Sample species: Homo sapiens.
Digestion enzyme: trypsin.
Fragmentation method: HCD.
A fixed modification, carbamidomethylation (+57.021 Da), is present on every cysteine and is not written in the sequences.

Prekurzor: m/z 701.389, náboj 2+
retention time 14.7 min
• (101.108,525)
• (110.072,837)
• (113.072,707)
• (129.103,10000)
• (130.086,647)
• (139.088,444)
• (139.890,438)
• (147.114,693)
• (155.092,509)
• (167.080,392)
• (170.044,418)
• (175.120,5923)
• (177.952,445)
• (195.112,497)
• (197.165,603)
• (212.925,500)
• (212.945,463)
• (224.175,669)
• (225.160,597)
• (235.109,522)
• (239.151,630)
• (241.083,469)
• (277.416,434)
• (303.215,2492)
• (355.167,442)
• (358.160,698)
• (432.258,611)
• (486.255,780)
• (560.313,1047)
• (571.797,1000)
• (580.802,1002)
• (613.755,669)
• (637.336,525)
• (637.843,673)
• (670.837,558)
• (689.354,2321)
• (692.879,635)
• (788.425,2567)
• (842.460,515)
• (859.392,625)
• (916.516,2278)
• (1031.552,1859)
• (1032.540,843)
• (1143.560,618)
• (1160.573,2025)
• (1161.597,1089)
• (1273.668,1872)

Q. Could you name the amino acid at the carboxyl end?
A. Arginine, written R.

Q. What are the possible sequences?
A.
1. KLEDKVEQEKR | very high

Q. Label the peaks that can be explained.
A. 175.120 (y1), 303.215 (y2), 432.258 (y3), 560.313 (y4), 689.354 (y5), 788.425 (y6), 916.516 (y7), 1031.552 (y8), 1160.573 (y9), 580.802 (y9 2+), 1273.668 (y10), 637.336 (y10 2+), 486.255 (b4), 842.460 (b7), 1143.560 (y9-NH3), 571.797 (y9-H2O 2+), 224.175 (b2-H2O), 225.160 (b2-NH3), 101.108 (a1), 692.879 (prec-NH3 2+), 358.160 (internal LED), 637.843 (y10 2+ 13C)